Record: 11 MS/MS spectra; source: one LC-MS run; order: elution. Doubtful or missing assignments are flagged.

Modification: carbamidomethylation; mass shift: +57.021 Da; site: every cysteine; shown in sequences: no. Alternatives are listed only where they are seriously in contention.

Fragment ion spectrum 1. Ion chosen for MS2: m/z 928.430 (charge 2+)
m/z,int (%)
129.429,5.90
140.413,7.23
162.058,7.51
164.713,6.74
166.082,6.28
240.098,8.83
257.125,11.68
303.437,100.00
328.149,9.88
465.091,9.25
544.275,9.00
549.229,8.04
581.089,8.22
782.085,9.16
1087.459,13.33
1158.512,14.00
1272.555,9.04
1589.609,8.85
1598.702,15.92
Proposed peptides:
- QQPTELAGGADGADNPEGK isolated at M+1 - low
Labelled peaks:
mz,ion
544.28,y5
1087.46,y12
1158.51,y13
1598.70,y17
257.13,b2
240.10,b2-NH3
328.15,int(PTE)

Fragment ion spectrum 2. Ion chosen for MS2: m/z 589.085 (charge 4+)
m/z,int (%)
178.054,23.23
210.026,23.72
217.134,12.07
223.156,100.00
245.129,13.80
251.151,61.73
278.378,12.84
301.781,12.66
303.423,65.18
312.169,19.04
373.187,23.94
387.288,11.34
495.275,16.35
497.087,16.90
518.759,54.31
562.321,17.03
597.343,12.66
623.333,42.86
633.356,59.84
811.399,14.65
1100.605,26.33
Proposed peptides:
- HIPFQVATTKKPSSPVASTAGVK isolated at M+2 - fairly high
Bond coverage: 6 of 22 | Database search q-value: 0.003 | Protein's organism: Drosophila virilis | Stretches of unproven order: H1-I2, P3-F4, V6-K11, P12-V16, S18-K23
Labelled peaks:
mz,ion
562.32,y6
633.36,y7
1100.61,y12
251.15,b2
495.28,b4
623.33,b5
312.17,b5^2+
597.34,b17^3+
223.16,a2
217.13,int(PF-CO)
245.13,int(PF)
373.19,int(PFQ)

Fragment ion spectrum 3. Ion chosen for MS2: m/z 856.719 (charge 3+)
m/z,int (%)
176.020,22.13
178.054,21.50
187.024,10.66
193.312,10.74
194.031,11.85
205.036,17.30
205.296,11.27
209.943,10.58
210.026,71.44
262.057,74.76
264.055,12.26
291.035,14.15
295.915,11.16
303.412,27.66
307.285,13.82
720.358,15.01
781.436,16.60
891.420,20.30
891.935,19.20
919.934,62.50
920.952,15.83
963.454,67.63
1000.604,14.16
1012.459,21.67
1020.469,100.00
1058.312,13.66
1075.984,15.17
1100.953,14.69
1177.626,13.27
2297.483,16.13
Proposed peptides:
- GGGGGGGQNSGGGNNSQRGDDFFIAQR isolated at M+1 - low
Labelled peaks:
mz,ion
781.44,y6
720.36,y12^2+
891.42,y16^2+
919.93,y17^2+
963.45,y18^2+
1020.47,y19^2+
1075.98,y20-NH3^2+

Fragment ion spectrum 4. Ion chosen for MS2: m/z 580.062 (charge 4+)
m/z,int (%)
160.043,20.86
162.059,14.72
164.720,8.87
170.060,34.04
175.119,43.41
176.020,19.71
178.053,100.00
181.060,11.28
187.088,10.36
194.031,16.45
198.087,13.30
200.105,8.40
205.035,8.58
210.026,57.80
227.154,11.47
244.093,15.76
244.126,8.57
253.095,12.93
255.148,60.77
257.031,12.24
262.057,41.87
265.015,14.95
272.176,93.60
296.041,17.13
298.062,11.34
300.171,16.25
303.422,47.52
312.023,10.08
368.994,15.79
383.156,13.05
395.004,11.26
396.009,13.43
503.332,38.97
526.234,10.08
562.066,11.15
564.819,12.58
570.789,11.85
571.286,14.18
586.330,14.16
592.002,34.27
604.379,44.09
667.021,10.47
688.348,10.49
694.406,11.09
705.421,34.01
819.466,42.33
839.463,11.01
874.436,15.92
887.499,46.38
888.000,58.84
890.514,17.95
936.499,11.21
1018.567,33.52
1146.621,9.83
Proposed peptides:
- WLQDPSTTKLQGAANTTSLKR isolated at M+1 - fairly high
Bond coverage: 11 of 20 | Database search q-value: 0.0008 | Protein's organism: Drosophila virilis | Stretches of unproven order: W1-L2, Q3-D4, P5-T8, K9-L10, G12-A13, S18-K20
Labelled peaks:
mz,ion
175.12,y1
503.33,y4
604.38,y5
705.42,y6
819.47,y7
890.51,y8
1018.57,y10
1146.62,y11
694.41,y13^2+
887.50,y17^2+
592.00,y17^3+
300.17,b2
564.82,y11-H2O^2+
936.50,y18-NH3^2+
526.23,b4-NH3
272.18,a2
200.11,int(GAA)
888.00,y17^2+ isotope

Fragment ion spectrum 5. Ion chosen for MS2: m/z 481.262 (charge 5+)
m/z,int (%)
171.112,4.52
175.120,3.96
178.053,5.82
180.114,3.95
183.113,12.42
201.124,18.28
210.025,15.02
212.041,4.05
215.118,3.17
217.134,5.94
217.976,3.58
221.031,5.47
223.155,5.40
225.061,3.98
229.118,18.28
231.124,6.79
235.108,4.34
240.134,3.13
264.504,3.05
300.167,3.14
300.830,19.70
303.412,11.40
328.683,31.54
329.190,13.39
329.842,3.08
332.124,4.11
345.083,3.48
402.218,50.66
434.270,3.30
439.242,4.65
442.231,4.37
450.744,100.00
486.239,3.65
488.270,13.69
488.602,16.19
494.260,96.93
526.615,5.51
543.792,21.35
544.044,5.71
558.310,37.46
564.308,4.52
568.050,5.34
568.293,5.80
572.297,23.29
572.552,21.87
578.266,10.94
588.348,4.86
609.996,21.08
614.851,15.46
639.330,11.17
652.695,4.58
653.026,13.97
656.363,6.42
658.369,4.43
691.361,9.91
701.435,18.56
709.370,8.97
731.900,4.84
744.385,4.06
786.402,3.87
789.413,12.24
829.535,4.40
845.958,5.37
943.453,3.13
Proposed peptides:
- LDSQKHIDFSLKSPFGGGRPGR isolated at M+3 - high
Bond coverage: 16 of 21 | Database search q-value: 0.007 | Protein's organism: Drosophila virilis | Stretches of unproven order: L1-D2, S3-Q4, G17-R19, P20-G21
Labelled peaks:
mz,ion
175.12,y1
329.19,y3
300.17,y6^2+
656.36,y7
328.68,y7^2+
402.22,y8^2+
450.74,y9^2+
300.83,y9^3+
494.26,y10^2+
329.84,y10^3+
558.31,y11^2+
614.85,y12^2+
658.37,y13^2+
439.24,y13^3+
731.90,y14^2+
488.27,y14^3+
789.41,y15^2+
526.62,y15^3+
845.96,y16^2+
564.31,y16^3+
610.00,y17^3+
652.70,y18^3+
229.12,b2
572.30,b5
709.37,b6
215.12,y2-NH3
639.33,y7-NH3
786.40,y8-NH3
442.23,y9-NH3^2+
691.36,b6-H2O
201.12,a2
235.11,int(FS)
488.60,y14^3+ isotope
653.03,y18^3+ isotope

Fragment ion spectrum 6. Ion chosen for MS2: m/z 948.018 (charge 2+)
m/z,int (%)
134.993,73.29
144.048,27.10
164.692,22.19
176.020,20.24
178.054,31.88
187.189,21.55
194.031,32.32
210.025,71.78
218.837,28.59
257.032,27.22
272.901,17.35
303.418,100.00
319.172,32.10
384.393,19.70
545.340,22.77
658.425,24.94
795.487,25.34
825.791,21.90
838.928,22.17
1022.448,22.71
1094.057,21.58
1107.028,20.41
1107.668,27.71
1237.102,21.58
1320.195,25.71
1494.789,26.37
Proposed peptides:
- VTQAGTNDLQAHILLGSR isolated at M+1 - fairly high
Bond coverage: 6 of 17 | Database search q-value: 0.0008 | Protein's organism: Drosophila virilis | Stretches of unproven order: V1-A4, G5-D8, L9-A11, G16-R18
Labelled peaks:
mz,ion
319.17,y3
545.34,y5
658.43,y6
795.49,y7
1107.67,y10
1494.79,y14
838.93,y16-NH3^2+

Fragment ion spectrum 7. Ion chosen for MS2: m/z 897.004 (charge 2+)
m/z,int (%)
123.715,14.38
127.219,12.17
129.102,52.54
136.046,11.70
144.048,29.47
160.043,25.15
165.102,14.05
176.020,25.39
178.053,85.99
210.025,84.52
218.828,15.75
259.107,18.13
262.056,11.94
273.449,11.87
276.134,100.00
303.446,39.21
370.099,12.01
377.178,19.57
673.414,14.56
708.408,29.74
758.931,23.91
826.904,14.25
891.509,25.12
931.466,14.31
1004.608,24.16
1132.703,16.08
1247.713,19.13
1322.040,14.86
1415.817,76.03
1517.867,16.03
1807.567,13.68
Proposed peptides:
- FQTPADKLAFMGPLKK isolated at M+1 - fairly high
Bond coverage: 7 of 15 | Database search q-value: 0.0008 | Protein's organism: Drosophila virilis | Stretches of unproven order: F1-Q2, P4-A5, A9-F10, M11-K16
Labelled peaks:
mz,ion
673.41,y6
891.51,y8
1004.61,y9
1132.70,y10
1247.71,y11
1415.82,y13
708.41,y13^2+
758.93,y14^2+
276.13,b2
377.18,b3
129.10,y1-H2O
259.11,b2-NH3

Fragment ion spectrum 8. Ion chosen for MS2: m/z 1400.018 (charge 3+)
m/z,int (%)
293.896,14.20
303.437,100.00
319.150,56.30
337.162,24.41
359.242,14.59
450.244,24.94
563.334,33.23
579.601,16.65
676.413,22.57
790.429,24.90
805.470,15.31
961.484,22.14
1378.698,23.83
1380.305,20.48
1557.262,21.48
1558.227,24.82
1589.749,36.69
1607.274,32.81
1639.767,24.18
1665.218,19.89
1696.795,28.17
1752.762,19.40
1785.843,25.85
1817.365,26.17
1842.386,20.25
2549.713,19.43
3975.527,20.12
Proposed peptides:
- HAQLLLEDVPEEQLQQQM(+15.99)ESSEPVVTSQTDTRMNLR isolated at M+2 - very low
- HAQLLLEDVPEEQLQQQM(+15.99)ESSEPVVTSQ(+0.98)TDTRMNLR isolated at M+1 - very low
- HAQLLLEDVPEEQLQQQMESSEPVVTSQTDTRM(+15.99)NLR isolated at M+2 - very low
Labelled peaks (first sequence):
mz,ion
790.43,y6
1817.37,y31^2+
337.16,b3
450.24,b4
563.33,b5
676.41,b6
805.47,b7
319.15,b3-H2O

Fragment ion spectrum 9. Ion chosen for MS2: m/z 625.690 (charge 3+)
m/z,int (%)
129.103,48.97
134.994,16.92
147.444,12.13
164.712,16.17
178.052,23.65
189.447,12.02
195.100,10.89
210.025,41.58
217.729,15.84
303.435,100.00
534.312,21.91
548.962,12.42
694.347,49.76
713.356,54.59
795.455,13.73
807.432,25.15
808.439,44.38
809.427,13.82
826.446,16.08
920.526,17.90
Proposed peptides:
- ARLDQELKIIGEYGLR isolated at M+1 - fairly high
Bond coverage: 5 of 15 | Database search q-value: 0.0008 | Protein's organism: Drosophila virilis | Stretches of unproven order: A1-E6, G11-R16
Labelled peaks:
mz,ion
694.35,y6
807.43,y7
920.53,y8
713.36,b6
826.45,b7
534.31,b9^2+
808.44,b7-H2O

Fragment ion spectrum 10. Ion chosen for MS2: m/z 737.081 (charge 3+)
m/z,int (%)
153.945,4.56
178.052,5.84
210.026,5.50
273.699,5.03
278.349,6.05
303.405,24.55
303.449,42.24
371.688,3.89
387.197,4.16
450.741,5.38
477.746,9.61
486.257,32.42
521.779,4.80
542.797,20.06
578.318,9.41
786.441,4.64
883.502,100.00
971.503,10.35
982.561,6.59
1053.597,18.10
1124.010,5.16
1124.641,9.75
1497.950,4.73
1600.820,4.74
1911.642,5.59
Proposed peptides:
- QQRNPYLALAAVPLEQQLR isolated at M+1 - fairly high
Bond coverage: 7 of 18 | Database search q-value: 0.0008 | Protein's organism: Drosophila virilis | Stretches of unproven order: Q1-L7, L14-R19
Labelled peaks:
mz,ion
786.44,y6
883.50,y7
982.56,y8
1053.60,y9
1124.64,y10
450.74,b7^2+
971.50,b8
486.26,b8^2+
542.80,b9^2+
578.32,b10^2+
477.75,b8-NH3^2+

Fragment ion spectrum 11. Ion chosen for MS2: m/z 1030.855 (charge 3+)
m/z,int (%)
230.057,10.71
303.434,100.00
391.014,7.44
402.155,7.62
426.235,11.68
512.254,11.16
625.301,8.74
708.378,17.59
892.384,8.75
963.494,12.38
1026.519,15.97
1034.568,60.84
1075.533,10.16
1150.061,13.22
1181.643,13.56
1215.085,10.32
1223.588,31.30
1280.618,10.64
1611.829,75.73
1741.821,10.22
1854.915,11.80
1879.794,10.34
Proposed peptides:
- AVATTSIFGNTTANEPTTMFPKTPVSMFK isolated at M+1 - fairly high
Bond coverage: 9 of 28 | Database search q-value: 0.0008 | Protein's organism: Drosophila virilis | Stretches of unproven order: A1-I7, G9-T12, N14-E15, P16-M19, P21-T23, P24-V25, S26-K29
Labelled peaks:
mz,ion
512.25,y4
708.38,y6
1034.57,y9
1181.64,y10
1611.83,y14
1854.92,y16
963.49,y17^2+
1150.06,y21^2+
1223.59,y22^2+
1215.09,y22-NH3^2+
426.24,b5-H2O

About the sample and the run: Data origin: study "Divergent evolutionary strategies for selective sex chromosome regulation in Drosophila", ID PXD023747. The sample analysed here came from Drosophila virilis. Protease: trypsin. Tandem mass spectra were obtained on Q Exactive HF by means of HCD fragmentation.